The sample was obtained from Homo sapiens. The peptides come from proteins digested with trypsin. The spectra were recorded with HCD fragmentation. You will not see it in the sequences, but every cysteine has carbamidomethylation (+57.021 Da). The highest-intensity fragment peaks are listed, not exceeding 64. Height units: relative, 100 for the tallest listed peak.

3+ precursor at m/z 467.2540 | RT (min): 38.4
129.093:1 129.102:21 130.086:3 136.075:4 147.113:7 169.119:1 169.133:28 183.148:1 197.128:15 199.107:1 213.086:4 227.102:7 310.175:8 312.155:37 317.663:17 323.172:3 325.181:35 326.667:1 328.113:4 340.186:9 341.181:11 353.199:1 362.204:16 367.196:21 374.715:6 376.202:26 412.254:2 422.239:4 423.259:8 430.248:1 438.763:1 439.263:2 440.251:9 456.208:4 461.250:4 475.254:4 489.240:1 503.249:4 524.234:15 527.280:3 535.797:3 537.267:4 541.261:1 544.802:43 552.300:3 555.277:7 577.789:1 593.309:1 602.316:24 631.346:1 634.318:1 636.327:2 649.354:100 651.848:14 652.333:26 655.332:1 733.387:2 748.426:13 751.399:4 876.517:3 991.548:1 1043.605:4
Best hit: PVDPDKVPELYK
Conf.: near certain
Elemental formula: C65H102N14O20; Calculated mass: 1398.7395 Da; Precursor mass error: +0.5 ppm; Explained intensity: 90%; From protein: Fibroblast growth factor 9 (FGF9, P31371); Protein's organism: Homo sapiens; Observed mass: 1398.740 Da; Order taken from the database: none
Interpreted peaks:
- 147.113: y_1
- 310.175: y_2
- 423.259: y_3
- 552.300: y_4
- 649.354: y_5
- 325.181: y_5^2+
- 748.426: y_6
- 374.715: y_6^2+
- 876.517: y_7
- 438.763: y_7^2+
- 991.548: y_8
- 544.802: y_9^2+
- 602.316: y_10^2+
- 651.848: y_11^2+
- 197.128: b_2
- 312.155: b_3
- 524.234: b_5
- 652.333: b_6
- 326.667: b_6^2+
- 751.399: b_7
- 376.202: b_7^2+
- 129.102: y_1-H2O
- 130.086: y_1-NH3
- 631.346: y_5-H2O
- 430.248: y_7-NH3^2+
- 535.797: y_9-H2O^2+
- 593.309: y_10-H2O^2+
- 634.318: b_6-H2O
- 317.663: b_6-H2O^2+
- 733.387: b_7-H2O
- 367.196: b_7-H2O^2+
- 169.133: a_2
- 461.250: parent-H2O^3+
- 199.107: PE-CO internal
- 213.086: DP internal
- 227.102: PE internal
- 328.113: DPD internal
- 340.186: PEL internal
- 341.181: PDK internal
- 440.251: PDKV internal
- 456.208: DPDK internal
- 503.249: PELY internal
- 136.075: imm Y